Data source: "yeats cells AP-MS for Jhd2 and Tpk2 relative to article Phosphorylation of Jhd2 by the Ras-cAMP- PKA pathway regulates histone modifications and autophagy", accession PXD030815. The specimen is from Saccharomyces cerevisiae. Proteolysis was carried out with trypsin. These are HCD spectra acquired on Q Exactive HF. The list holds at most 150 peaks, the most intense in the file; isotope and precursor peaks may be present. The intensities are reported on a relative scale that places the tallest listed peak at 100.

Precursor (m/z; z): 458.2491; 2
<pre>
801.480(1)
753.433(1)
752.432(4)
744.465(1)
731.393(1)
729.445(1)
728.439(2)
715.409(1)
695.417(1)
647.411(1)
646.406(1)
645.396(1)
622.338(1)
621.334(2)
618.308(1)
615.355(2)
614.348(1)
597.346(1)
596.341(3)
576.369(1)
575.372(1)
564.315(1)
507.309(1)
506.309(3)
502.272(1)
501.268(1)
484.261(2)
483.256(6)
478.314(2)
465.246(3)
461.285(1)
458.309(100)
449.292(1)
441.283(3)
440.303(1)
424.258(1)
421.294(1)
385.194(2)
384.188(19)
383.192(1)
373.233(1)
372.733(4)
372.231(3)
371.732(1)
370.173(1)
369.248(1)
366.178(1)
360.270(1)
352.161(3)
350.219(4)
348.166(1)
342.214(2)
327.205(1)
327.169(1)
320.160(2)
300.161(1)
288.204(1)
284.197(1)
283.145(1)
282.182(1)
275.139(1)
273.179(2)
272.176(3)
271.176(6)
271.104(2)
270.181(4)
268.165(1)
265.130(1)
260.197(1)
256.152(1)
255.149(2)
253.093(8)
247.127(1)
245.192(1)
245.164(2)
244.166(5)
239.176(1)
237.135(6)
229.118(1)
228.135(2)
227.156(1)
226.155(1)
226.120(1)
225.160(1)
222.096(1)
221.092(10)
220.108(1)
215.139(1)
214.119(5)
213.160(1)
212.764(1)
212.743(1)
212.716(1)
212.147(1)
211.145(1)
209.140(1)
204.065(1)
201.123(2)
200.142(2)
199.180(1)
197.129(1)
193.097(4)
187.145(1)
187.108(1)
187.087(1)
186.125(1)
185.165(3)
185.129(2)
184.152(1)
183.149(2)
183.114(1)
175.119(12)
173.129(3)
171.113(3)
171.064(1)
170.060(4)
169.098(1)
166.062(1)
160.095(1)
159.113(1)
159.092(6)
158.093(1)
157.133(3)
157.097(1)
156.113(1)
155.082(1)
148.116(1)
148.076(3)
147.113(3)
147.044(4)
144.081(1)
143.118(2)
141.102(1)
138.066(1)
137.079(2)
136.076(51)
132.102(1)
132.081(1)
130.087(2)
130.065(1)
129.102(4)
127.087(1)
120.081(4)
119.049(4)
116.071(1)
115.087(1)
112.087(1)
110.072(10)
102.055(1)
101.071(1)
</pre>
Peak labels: y_1 +I 132.10, y_2 +D 247.13, y_3 +H 384.19, y_4 +V 483.26, y_5 +I 596.34, y_7 +GV 752.43, b_2 +YG 221.09, b_3 +V 320.16, y_2-H2O 229.12, y_3-H2O 366.18, y_4-H2O 465.25, a_2 193.10, internal GVI 270.18, internal IVH 350.22, internal VHD 352.16, internal GVIV 369.25, imm H 110.07, imm Y 136.08, imm Y 13C 137.08, b_2 13C 222.10, y_3 13C 385.19, y_4 13C 484.26, y_5 13C 597.35, y_7 13C 753.43
Top hit: YGVIVHDI
Posterior probability: 0.99
Elemental formula: C43H66N10O12
Calculated monoisotopic mass: 914.4862 Da
Explained intensity: 32%
Backbone bonds with an ion: 7 of 7
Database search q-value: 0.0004
From protein: Mannose-1-phosphate guanyltransferase (PSA1, P41940)
Protein's organism: Saccharomyces cerevisiae
Peptide ends: one end was not made by the enzyme
Order not fixed by the main ion series: none